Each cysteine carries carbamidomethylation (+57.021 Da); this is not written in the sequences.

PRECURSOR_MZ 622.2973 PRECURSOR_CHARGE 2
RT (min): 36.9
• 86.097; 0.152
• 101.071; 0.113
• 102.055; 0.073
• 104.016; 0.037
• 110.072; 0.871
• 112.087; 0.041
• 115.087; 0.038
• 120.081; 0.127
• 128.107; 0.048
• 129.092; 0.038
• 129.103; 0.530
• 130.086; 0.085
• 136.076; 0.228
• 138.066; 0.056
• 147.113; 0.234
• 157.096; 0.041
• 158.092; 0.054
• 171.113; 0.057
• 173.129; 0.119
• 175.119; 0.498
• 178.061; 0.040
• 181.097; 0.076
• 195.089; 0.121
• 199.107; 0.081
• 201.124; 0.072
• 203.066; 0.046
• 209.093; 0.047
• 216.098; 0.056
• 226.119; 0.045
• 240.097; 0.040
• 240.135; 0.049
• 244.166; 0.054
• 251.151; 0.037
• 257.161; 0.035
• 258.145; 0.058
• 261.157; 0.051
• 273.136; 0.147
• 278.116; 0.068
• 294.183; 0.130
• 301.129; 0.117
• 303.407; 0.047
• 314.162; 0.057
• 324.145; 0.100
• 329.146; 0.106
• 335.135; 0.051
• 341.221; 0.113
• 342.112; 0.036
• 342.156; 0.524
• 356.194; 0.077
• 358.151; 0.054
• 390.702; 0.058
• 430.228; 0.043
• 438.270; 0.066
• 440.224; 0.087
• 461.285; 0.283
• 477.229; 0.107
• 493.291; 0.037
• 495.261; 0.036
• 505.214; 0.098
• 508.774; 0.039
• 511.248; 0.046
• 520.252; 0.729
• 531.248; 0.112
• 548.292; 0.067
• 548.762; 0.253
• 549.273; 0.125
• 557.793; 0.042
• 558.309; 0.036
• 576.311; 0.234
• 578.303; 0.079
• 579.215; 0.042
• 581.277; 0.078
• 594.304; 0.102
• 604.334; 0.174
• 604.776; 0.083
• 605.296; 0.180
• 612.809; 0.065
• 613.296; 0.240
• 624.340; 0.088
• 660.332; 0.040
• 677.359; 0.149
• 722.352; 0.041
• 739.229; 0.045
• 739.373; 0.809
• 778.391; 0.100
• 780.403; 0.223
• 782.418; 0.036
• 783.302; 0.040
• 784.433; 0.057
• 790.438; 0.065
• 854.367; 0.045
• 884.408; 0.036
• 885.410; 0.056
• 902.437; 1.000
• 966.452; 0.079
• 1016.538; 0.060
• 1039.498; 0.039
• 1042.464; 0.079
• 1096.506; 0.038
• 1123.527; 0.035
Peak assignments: 175.119: y1, 461.285: y4, 576.311: y5, 739.373: y6, 902.437: y7, 1039.498: y8, 520.252: y8^2+, 548.762: y9^2+, 342.156: b3, 505.214: b4, 783.302: b6, 158.092: y1-NH3, 722.352: y6-NH3, 885.410: y7-NH3, 511.248: y8-H2O^2+, 324.145: b3-H2O, 314.162: a3, 613.296: prec-H2O^2+, 195.089: int GH, 273.136: int HY-CO, 301.129: int HY, 358.151: int GHY, 110.072: imm. H, 112.087: imm. R-NH3, 120.081: imm. F, 136.076: imm. Y
Peptide call: FGHYYDASKR
Match confidence: 0.99
Modified residues: none
Formula: C57H78N16O16
Calculated monoisotopic mass: 1242.5782 Da
Mass error: +1.5 ppm
Explained intensity: 54%
Bonds covered: 7 of 9
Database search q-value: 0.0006
Observed mass: 1242.580 Da
Stretches of unproven order: A7-K9

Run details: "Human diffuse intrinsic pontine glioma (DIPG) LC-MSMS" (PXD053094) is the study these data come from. The specimen is from Homo sapiens. Protease used: trypsin. MS2 spectra: HCD, acquired on Q Exactive HF.